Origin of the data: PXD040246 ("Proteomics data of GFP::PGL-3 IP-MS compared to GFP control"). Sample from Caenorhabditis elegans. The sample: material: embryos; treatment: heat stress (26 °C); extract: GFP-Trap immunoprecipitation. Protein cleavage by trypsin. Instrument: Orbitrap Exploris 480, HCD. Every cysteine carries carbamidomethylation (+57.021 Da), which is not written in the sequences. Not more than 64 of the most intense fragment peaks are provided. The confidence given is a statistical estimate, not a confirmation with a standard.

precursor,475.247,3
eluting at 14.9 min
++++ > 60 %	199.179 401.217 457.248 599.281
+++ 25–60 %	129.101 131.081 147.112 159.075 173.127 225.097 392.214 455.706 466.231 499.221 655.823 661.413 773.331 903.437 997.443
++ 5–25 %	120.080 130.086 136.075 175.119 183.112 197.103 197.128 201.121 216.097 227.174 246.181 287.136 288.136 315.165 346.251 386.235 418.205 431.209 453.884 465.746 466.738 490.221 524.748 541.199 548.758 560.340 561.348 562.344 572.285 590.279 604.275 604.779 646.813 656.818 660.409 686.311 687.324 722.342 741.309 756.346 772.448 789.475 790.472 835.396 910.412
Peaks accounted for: y1 = 175.12, a2 = 199.18, b2 = 227.17, y8++ = 455.71, y4 = 457.25, y9-H2O++ = 490.22, y9++ = 499.22, y10++ = 548.76, y5 = 572.29, y11-H2O++ = 590.28, y11++ = 599.28, y12-H2O++ = 646.81, y12++ = 655.82, y6 = 686.31, y8 = 910.41, y9 = 997.44
Top candidate: ILTVSHSNDPNAR 99%
Elemental formula: C59H98N20O21 | Theoretical neutral mass: 1422.7215 Da | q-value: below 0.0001 | Species: Caenorhabditis elegans | Observed mass: 1422.719 Da | Residues the ladder does not order: H6-S7, P10-A12